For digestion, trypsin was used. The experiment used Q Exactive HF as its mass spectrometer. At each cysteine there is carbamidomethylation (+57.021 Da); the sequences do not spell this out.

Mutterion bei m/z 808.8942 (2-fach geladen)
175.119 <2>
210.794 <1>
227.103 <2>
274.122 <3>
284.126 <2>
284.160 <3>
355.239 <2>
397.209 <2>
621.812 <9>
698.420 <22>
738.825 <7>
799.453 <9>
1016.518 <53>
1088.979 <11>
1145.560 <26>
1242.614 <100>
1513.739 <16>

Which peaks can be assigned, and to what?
{"y1+": 175.119, "internal PE": 227.103, "b2+": 274.122, "internal PEG": 284.126, "y11++": 621.812, "y6+": 698.420, "y9+": 1016.518, "y10+": 1145.560, "y11+": 1242.614}

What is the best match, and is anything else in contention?
1) LCTPEGCTPEIALR (confidence 99%)

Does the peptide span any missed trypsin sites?
Count: 0.

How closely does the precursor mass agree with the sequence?
Calc. m/z 808.8922, error +2.5 ppm.